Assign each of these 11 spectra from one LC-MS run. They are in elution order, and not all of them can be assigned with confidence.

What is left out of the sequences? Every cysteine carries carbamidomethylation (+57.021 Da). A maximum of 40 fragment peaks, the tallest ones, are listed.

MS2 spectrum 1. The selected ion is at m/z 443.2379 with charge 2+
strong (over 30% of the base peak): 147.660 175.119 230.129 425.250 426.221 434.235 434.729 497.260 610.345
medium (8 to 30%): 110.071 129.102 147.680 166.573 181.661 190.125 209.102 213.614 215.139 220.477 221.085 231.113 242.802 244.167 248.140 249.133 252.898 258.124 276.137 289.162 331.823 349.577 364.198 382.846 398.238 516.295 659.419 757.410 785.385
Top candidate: QFIAHNR
Certainty: confident, 99%
What each peak is:
- 175.12: y1
- 289.16: y2
- 426.22: y3
- 497.26: y4
- 249.13: y4++
- 610.35: y5
- 757.41: y6
- 276.14: b2
- 258.12: b2-H2O
- 248.14: a2
- 434.24: prec-H2O++
- 434.73: prec-NH3++
- 209.10: int(AH)
- 110.07: imm H

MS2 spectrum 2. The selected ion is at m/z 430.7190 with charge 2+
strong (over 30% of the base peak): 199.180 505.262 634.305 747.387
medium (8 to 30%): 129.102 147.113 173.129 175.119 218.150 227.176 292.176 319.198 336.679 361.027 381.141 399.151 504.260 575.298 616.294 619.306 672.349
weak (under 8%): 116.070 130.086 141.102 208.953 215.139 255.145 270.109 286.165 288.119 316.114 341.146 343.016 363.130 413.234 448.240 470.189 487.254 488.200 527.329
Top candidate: STPATMPR
Certainty: probable, 90%
What each peak is:
- 175.12: y1
- 504.26: y4
- 575.30: y5
- 672.35: y6
- 336.68: y6++
- 255.15: y2-NH3
Further peaks fit a co-eluting peptide: LLEGETAK (2+), giving y1 147.11, y2 218.15, b2 227.18, y3 319.20, y4 448.24, y5 505.26, y6 634.31, y7 747.39

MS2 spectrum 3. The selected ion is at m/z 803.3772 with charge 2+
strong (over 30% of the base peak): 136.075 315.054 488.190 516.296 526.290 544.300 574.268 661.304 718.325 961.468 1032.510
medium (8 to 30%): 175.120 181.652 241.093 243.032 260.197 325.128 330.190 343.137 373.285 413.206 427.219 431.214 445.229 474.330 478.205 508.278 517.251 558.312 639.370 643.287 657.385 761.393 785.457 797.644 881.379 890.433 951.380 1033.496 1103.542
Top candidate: AAASDSAAAESAAQASAR
Certainty: probable, 90%
What each peak is:
- 175.12: y1
- 761.39: y8
- 890.43: y9
- 961.47: y10
- 1032.51: y11
- 1103.54: y12

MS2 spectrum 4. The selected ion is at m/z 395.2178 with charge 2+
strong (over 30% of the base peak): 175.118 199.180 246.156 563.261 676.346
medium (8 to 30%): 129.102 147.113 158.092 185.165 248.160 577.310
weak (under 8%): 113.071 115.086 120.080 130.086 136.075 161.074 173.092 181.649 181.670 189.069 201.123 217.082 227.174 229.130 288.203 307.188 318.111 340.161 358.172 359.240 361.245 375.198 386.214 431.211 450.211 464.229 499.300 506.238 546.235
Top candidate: IIGMEAR
Certainty: confident, 99%
What each peak is:
- 175.12: y1
- 246.16: y2
- 375.20: y3
- 506.24: y4
- 563.26: y5
- 676.35: y6
- 227.17: b2
- 158.09: y1-NH3
- 229.13: y2-NH3
- 358.17: y3-NH3
- 546.24: y5-NH3
- 199.18: a2
- 386.21: prec-H2O++
- 161.07: int(GM-CO)
- 189.07: int(GM)
- 318.11: int(GME)

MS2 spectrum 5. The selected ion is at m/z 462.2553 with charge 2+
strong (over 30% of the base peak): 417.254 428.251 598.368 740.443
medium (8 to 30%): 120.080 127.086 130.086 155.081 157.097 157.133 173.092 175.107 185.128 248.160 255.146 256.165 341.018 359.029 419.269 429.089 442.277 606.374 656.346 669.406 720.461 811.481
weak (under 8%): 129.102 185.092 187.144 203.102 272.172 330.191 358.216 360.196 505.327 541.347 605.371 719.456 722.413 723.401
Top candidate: GPLPMPPSK
Certainty: probable, 90%
What each peak is:
- 428.25: y4
- 656.35: y6
- 155.08: b2
- 129.10: y1-H2O
- 130.09: y1-NH3
- 127.09: a2
Further peaks fit a co-eluting peptide: LAAAGVAVPR (2+), giving b2 185.13, b3 256.17, y2 272.17, y4 442.28, y5 541.35, y6 598.37, y7 669.41, y8 740.44, y9 811.48

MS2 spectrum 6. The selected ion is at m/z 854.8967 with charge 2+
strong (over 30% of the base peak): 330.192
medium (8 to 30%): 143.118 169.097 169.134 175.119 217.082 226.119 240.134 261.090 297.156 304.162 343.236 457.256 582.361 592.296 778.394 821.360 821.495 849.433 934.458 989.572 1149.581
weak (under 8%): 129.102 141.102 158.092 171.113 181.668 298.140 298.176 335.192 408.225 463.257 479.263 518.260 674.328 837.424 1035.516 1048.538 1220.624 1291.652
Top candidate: AVMEDQWASVEQTSK
Certainty: confident, 99%
What each peak is:
- 335.19: y3
- 463.26: y4
- 592.30: y5
- 778.39: y7
- 849.43: y8
- 1035.52: y9
- 518.26: y9++
- 171.11: b2
- 129.10: y1-H2O
- 143.12: a2

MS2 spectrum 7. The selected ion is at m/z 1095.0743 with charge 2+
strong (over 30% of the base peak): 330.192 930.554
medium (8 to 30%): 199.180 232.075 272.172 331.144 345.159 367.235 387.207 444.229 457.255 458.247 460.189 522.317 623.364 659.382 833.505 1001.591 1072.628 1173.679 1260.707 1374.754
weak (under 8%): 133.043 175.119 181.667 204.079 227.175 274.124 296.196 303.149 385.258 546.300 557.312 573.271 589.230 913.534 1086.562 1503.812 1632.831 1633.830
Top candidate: IICAVEENSTAAPPLTHIPR
Certainty: confident, 99%
What each peak is:
- 175.12: y1
- 272.17: y2
- 385.26: y3
- 522.32: y4
- 623.36: y5
- 833.51: y7
- 930.55: y8
- 1001.59: y9
- 1072.63: y10
- 1173.68: y11
- 1260.71: y12
- 1374.75: y13
- 1632.83: y15
- 227.18: b2
- 387.21: b3
- 458.25: b4
- 557.31: b5
- 913.53: y8-NH3
- 199.18: a2
- 1086.56: prec-NH3++
- 204.08: int(CA-CO)
- 232.08: int(CA)
- 274.12: int(IC)
- 331.14: int(CAV)
- 345.16: int(ICA)
- 444.23: int(ICAV)
- 460.19: int(CAVE)
- 133.04: imm C(cam)
- 1633.83: y15 iso1

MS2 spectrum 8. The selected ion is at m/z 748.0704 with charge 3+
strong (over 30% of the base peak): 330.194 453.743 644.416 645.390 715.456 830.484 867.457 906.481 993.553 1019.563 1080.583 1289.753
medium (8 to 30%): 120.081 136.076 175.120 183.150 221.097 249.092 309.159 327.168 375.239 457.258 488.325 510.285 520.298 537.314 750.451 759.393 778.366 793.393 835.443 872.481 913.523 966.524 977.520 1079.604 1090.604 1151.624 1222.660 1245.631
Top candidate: M(+15.99)TPAPTQPIPILVGGHADAALR
Certainty: probable, 90%
What each peak is:
- 175.12: y1
- 867.46: y9
- 966.52: y10
- 1079.60: y11
- 1289.75: y13
- 750.45: y15++
- 913.52: y18++
- 249.09: b2
- 793.39: y8-NH3
- 221.10: a2
- 309.16: int(PTQ-H2O)
- 327.17: int(PTQ)
Further peaks fit a co-eluting peptide: LPAHVTSEAIAASYDAGVLTVR (3+), giving y3 375.24, y4 488.33, y6 644.42, y7 715.46, y8 830.48, b8 835.44, b9 906.48, y9 993.55, b10 1019.56, y10 1080.58, b11 1090.60, y11 1151.62, y12 1222.66

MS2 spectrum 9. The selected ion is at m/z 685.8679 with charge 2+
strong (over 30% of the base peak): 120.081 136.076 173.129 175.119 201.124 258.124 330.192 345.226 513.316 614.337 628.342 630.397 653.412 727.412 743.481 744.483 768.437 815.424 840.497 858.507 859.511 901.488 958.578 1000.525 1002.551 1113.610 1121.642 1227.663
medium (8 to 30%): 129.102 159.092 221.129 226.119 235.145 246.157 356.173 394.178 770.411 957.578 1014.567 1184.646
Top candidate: WALCLVDGAPLR
Certainty: confident, 99%
What each peak is:
- 175.12: y1
- 513.32: y5
- 628.34: y6
- 727.41: y7
- 840.50: y8
- 1000.53: y9
- 1113.61: y10
- 1184.65: y11
- 258.12: b2
- 226.12: int(GAP)
- 159.09: imm W
Further peaks fit a co-eluting peptide: FTYVDLGSVLVR (2+), giving y6 630.40, y7 743.48, y8 858.51, y9 957.58

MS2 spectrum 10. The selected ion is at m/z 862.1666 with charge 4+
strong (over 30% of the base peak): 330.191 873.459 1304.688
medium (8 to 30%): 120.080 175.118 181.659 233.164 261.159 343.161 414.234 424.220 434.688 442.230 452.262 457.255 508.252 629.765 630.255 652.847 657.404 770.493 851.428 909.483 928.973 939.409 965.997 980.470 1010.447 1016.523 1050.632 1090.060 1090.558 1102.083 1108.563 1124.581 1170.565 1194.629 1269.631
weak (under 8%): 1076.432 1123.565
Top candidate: FLSQNMM(+15.99)AAEQFTGQPGSTVPVKETIEAFDR
Certainty: possible, 50%
Not ruled out: FLSQNM(+15.99)MAAEQFTGQPGSTVPVKETIEAFDR - possible, 40%
What each peak is under the best match:
- 175.12: y1
- 508.25: y4
- 851.43: y7
- 980.47: y8
- 1108.56: y9
- 1304.69: y11
- 652.85: y11++
- 873.46: y16++
- 966.00: y18++
- 1016.52: y19++
- 1090.06: y20++
- 261.16: b2
- 939.41: b8
- 1010.45: b9
- 1090.56: y9-H2O
- 928.97: y17-NH3++
- 233.16: a2
- 343.16: int(PGST)
- 442.23: int(PGSTV)
- 120.08: imm F

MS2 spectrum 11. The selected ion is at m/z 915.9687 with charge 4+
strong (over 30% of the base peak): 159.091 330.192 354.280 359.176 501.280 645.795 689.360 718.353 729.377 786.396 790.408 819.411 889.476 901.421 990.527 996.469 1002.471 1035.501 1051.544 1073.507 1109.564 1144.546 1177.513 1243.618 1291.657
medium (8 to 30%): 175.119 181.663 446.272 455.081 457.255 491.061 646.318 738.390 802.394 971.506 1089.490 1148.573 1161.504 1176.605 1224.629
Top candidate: LPDQGRPLEVGEPANLTVVDPDATWTVTGADLASR
Certainty: possible, 60%
Not ruled out: none of these - possible, 40%
What each peak is:
- 175.12: y1
- 446.27: y4
- 689.36: y7
- 790.41: y8
- 889.48: y9
- 990.53: y10
- 1176.61: y11
- 1291.66: b12
- 1148.57: b22-NH3++
- 159.09: imm W
Further peaks fit a co-eluting peptide: NMITGAAQM(+15.99)DGAILVVAATDGPMPQTR (3+), giving b3 359.18, y4 501.28, y6 729.38, y7 786.40, y8 901.42, y9 1002.47, y10 1073.51, y11 1144.55, y12 1243.62

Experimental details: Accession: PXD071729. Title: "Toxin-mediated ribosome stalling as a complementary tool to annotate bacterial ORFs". The origin of the sample is Mycobacterium tuberculosis H37Rv. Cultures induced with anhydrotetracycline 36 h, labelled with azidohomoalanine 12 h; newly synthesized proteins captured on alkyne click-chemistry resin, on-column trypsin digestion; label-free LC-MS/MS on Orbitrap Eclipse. The enzyme used for digestion was trypsin. The peptides were measured on Orbitrap Eclipse.